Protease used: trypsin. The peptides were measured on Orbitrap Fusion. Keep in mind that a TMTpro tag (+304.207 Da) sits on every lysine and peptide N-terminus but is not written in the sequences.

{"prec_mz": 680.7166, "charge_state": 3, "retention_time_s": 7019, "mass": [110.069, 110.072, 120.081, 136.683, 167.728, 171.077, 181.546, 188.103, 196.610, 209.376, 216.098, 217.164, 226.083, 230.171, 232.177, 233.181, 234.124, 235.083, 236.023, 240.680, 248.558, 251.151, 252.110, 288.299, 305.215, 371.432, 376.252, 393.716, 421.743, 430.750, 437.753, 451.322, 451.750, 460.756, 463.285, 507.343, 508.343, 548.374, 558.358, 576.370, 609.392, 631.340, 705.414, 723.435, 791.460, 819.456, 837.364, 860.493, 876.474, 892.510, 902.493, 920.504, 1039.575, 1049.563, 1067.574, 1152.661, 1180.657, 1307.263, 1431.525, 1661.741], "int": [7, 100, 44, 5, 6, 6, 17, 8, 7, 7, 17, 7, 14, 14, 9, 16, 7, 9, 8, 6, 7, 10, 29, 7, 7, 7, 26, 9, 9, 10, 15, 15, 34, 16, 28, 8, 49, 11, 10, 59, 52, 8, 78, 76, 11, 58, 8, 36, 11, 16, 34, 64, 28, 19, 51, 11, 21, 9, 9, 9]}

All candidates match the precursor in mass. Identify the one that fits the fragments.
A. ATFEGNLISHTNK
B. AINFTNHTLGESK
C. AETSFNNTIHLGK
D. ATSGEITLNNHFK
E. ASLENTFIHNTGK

The answer is E. Match counts for b and y ions: 2 for A, 2 for B, 3 for C, 2 for D and 14 for E.

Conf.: 99%
Peaks accounted for: 110.072 imm H | 705.414 b4 | 723.435 y4 | 920.504 b6 | 576.370 b3 | 819.456 b5 | 609.392 y3 | 1067.574 b7 | 508.343 y2 | 120.081 imm F | 860.493 y5 | 902.493 b6-H2O | 252.110 internal HN | 463.285 b2 | 1039.575 a7 | 376.252 b1 | 1180.657 b8 | 1049.563 b7-H2O | 216.098 internal NT | 892.510 a6 | 451.322 y1 | 548.374 a3 | 1152.661 a8 | 791.460 a5 | 251.151 internal IH | 558.358 b3-H2O | 430.750 y5²⁺ | 421.743 y5-H2O²⁺ | 188.103 internal NT-CO | 305.215 whole tag